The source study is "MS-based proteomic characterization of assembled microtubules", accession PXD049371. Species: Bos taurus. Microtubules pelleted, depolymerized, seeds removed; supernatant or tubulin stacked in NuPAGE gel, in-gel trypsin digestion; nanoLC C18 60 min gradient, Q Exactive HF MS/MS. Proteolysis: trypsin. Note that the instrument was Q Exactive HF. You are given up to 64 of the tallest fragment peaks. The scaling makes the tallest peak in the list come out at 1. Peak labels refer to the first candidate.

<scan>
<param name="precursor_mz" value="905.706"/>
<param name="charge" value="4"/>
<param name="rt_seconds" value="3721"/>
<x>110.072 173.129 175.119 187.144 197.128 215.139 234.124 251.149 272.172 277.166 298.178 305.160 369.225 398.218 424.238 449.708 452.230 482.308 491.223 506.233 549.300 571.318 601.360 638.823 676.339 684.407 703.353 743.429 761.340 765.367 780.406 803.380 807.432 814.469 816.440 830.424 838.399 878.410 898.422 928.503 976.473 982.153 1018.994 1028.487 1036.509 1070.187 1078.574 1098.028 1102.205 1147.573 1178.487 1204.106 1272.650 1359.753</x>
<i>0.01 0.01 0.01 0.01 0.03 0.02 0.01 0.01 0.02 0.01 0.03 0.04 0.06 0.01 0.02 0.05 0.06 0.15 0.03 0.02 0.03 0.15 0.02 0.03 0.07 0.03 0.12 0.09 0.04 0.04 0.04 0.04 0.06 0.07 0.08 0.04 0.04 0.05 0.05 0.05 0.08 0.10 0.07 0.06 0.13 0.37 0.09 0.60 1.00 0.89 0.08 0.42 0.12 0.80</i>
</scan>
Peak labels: 175.119 = y1 +R | 272.172 = y2 +P | 369.225 = y3 +P | 482.308 = y4 +I | 1018.994 = y19²⁺ | 703.353 = y20³⁺ +A | 1098.028 = y21²⁺ +S | 1147.573 = y22²⁺ +V | 765.367 = y22³⁺ | 1204.106 = y23²⁺ +L | 1272.650 = y24²⁺ +H | 1102.205 = y31³⁺ | 215.139 = b2 +LT | 197.128 = b2-H2O | 298.178 = b3-H2O | 187.144 = a2 | 251.149 = HL internal | 110.072 = immonium H
Best hit: LTTPTYGDLNHLVSATM[Oxidation]SGVTTCLRTAVCDIPPR, probability 90%
Mods: oxidation on M17; Calculated monoisotopic mass: 3618.7844 Da; Organism: Bos taurus; Order not shown by the fragments: L1-T2, P4-N10, T16-D30